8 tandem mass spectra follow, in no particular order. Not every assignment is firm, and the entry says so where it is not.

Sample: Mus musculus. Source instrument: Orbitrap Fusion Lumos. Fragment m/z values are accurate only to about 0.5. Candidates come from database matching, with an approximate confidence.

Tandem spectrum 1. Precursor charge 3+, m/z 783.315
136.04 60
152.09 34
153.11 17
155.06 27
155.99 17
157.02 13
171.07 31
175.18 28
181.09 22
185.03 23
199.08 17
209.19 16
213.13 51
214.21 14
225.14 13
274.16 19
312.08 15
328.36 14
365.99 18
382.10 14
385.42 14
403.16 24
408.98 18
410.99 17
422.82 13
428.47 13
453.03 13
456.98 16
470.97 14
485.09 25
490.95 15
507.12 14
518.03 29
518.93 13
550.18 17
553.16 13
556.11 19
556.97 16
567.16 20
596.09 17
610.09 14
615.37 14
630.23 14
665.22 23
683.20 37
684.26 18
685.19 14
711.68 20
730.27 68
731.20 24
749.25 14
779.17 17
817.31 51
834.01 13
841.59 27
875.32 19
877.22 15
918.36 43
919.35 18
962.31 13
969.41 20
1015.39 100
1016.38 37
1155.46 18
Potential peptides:
- S(+79.97)LSNSNPDISGT(+79.97)PTSPDDEVR: less likely, 30%
- SLS(+79.97)NSNPDISGT(+79.97)PTSPDDEVR: less likely, 20%
- SLSNS(+79.97)NPDISGT(+79.97)PTSPDDEVR: less likely, 10%
- S(+79.97)LSNS(+79.97)NPDISGTPTSPDDEVR: less likely, 10%
Measured neutral mass: 2346.923 Da
Marked peaks, assuming the first: [(175.18, "y1"), (274.16, "y2"), (403.16, "y3"), (665.22, "b6-H2O"), (683.20, "b6"), (684.26, "b6 iso1"), (730.27, "y6"), (731.20, "y6 iso1"), (817.31, "y7"), (877.22, "b8-H2O"), (918.36, "y8"), (919.35, "y8 iso1"), (1015.39, "y9"), (1016.38, "y9 iso1"), (1155.46, "y11-H3PO4")]

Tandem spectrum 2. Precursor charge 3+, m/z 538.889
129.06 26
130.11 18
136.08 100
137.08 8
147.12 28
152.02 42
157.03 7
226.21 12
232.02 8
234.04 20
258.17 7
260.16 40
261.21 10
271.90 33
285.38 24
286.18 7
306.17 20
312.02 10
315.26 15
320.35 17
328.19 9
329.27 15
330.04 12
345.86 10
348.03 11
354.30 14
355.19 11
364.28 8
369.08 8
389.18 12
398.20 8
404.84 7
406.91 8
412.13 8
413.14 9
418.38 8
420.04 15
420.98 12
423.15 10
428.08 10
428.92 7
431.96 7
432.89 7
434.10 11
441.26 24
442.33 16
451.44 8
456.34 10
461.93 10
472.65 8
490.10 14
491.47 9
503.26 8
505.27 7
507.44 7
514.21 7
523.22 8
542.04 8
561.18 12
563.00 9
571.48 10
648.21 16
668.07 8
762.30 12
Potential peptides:
- RKS(+79.97)SFS(+79.97)NSADDIK: about even, 40%
- RKS(+79.97)S(+79.97)FSNSADDIK: less likely, 25%
- RKSS(+79.97)FS(+79.97)NSADDIK: less likely, 25%
Measured neutral mass: 1613.645 Da
Marked peaks, assuming the first: [(129.06, "a1 or y1-H2O"), (147.12, "y1"), (260.16, "y2"), (434.10, "b3-H2O"), (441.26, "b4-H3PO4"), (490.10, "y4"), (514.21, "b9-H3PO4++"), (561.18, "y5"), (648.21, "y6"), (762.30, "y7")]

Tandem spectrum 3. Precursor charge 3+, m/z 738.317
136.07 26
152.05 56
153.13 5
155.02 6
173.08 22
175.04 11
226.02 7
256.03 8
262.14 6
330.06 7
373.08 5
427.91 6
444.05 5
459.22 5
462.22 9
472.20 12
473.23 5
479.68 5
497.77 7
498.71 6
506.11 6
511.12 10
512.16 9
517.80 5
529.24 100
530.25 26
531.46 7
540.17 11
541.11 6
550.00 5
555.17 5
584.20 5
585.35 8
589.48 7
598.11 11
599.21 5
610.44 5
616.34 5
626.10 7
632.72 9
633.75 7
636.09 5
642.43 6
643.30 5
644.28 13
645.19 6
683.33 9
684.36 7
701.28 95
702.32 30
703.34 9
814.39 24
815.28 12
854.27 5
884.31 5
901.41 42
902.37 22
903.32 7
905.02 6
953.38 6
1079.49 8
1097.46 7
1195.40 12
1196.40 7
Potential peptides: unassigned
Measured neutral mass: 2211.929 Da

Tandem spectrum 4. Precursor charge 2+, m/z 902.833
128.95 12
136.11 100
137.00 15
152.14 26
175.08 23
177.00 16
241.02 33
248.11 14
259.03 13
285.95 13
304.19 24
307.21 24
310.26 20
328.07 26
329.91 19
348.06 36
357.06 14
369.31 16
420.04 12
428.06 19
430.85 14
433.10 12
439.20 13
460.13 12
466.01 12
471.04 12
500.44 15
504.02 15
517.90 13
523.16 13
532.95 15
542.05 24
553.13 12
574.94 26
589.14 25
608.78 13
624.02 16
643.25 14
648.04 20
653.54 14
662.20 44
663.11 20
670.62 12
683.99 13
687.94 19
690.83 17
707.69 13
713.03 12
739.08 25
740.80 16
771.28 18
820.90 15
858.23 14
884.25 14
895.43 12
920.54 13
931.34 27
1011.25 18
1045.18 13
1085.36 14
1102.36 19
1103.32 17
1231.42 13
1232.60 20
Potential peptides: no confident match
Measured neutral mass: 1803.651 Da

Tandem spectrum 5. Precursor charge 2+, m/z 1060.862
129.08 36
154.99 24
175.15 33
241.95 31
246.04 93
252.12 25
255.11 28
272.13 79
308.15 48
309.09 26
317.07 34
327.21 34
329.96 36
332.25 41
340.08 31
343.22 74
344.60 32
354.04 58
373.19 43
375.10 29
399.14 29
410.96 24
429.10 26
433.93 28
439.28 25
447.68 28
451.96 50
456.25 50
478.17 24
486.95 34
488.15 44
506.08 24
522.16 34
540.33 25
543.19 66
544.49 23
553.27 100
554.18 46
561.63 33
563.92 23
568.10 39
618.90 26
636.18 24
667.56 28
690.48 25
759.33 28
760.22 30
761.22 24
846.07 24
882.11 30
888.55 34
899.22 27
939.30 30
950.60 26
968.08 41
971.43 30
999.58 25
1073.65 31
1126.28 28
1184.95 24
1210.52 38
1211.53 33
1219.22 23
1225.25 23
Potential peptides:
- MNEEIS(+79.97)S(+79.97)DS(+79.97)ESESLAPR: highly likely, 85%
- MNEEIS(+79.97)SDS(+79.97)ES(+79.97)ESLAPR: less likely, 5%
Calculated monoisotopic mass: 2119.7095 Da
Bond coverage: 9 of 16
Measured neutral mass: 2119.709 Da
Residues the ladder does not order: M1-N2, E4-S9, S11-E12
Marked peaks, assuming the first: [(175.15, "y1"), (246.04, "b2"), (255.11, "y2-NH3"), (272.13, "y2"), (343.22, "y3"), (375.10, "b3"), (439.28, "y4-NH3"), (456.25, "y4"), (543.19, "y5"), (759.33, "y7"), (760.22, "y13-H3PO4++"), (888.55, "y8")]

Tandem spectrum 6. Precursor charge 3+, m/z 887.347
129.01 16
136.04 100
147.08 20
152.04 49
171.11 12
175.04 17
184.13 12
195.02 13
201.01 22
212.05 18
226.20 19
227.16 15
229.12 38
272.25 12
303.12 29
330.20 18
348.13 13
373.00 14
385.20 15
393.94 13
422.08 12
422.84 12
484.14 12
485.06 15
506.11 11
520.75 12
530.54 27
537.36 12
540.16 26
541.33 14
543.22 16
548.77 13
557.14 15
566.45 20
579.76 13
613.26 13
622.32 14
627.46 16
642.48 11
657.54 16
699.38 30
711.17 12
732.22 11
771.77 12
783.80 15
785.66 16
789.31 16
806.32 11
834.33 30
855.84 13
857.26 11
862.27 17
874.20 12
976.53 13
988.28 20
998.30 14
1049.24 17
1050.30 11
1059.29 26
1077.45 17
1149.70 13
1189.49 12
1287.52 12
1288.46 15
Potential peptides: none found
Measured neutral mass: 2659.019 Da

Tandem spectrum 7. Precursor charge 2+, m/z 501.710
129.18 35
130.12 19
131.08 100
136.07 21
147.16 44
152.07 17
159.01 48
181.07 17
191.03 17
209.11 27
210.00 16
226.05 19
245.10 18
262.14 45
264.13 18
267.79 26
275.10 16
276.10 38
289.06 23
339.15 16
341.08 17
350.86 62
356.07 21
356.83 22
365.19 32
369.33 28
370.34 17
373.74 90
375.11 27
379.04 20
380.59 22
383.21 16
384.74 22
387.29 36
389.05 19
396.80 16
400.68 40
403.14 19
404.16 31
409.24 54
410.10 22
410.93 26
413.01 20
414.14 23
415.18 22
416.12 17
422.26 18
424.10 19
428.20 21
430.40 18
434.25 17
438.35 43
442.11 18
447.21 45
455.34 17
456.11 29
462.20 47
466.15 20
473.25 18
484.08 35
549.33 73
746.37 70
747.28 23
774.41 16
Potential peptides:
- SAS(+79.97)QSSLDK: almost certain, 99%
Calculated monoisotopic mass: 1001.4067 Da
Bond coverage: 7 of 8
Measured neutral mass: 1001.405 Da
Residues the ladder does not order: S1-A2
Marked peaks: [(129.18, "y1-H2O"), (131.08, "a2"), (147.16, "y1"), (159.01, "b2"), (245.10, "y2-NH3"), (262.14, "y2"), (339.15, "y6++"), (356.07, "b4-H3PO4"), (373.74, "y7-H3PO4++"), (375.11, "y3"), (409.24, "y8-H3PO4++"), (462.20, "y4"), (549.33, "y5"), (746.37, "y7-H3PO4"), (747.28, "y7-H3PO4 iso1")]

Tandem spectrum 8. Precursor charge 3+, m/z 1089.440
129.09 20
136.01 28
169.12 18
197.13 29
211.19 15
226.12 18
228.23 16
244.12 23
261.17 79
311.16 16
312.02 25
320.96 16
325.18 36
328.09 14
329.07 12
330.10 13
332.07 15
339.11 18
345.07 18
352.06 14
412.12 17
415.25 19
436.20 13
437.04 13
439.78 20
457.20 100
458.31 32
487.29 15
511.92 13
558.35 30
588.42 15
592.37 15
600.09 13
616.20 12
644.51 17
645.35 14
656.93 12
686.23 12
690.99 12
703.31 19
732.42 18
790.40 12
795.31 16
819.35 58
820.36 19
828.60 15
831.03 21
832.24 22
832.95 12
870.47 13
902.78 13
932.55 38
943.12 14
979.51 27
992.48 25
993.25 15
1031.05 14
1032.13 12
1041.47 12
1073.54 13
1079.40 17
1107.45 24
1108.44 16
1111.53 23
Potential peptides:
- KPINYSQFEDS(+79.97)GNDS(+79.97)DDDFISSSTPVNK: more likely than not, 80%
- KPINYS(+79.97)QFEDS(+79.97)GNDSDDDFISSSTPVNK: less likely, 10%
- KPINYS(+79.97)QFEDSGNDS(+79.97)DDDFISSSTPVNK: less likely, 5%
Measured neutral mass: 3265.298 Da
Marked peaks, assuming the first: [(129.09, "y1-H2O"), (136.01, "immonium Y"), (226.12, "b2"), (261.17, "y2"), (311.16, "a3"), (339.11, "b3"), (436.20, "b4-NH3"), (457.20, "y4"), (458.31, "y4 iso1"), (558.35, "y5"), (616.20, "b5"), (703.31, "b6"), (732.42, "y7"), (819.35, "y8"), (820.36, "y8 iso1"), (932.55, "y9"), (979.51, "b16++"), (1079.40, "y10"), (1107.45, "b9"), (1108.44, "b9 iso1")]